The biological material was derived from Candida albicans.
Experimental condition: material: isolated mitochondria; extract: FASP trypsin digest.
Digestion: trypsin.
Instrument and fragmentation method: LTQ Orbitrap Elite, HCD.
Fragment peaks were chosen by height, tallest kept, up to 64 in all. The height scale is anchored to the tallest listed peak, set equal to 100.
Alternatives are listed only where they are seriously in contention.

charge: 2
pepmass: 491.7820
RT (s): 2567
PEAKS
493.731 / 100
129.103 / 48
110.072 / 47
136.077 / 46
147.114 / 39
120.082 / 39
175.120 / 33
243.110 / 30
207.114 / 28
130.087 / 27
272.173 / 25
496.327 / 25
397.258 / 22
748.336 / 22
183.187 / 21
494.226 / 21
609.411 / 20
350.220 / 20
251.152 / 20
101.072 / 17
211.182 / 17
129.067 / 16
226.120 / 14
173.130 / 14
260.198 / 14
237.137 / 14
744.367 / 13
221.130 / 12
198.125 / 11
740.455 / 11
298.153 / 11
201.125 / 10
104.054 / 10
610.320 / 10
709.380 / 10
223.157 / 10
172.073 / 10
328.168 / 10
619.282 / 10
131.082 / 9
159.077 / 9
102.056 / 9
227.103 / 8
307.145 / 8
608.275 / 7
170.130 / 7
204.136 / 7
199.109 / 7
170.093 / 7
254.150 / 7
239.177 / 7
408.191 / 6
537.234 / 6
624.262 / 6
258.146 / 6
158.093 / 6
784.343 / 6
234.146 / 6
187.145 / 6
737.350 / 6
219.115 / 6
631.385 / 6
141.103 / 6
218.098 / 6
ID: AGNMIVHLK
Certainty: very strong
Mods: none
Molecular formula: C43H75N13O11S
Calculated mass: 981.5430 Da
Error: +6.6 ppm
Share of listed intensity explained: 33%
Cleavages seen: 7 of 8
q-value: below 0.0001
Organism: Candida albicans
Order not shown by the fragments: A1-G2
Fragment annotation:
- y1 +K, 147.11
- y2 +L, 260.20
- y3 +H, 397.26
- y4 +V, 496.33
- y5 +I, 609.41
- y6 +M, 740.46
- b2 +AG, 129.07
- b3 +N, 243.11
- y1-H2O, 129.10
- y1-NH3, 130.09
- a2, 101.07
- internal IVH, 350.22
- imm M, 104.05
- imm H, 110.07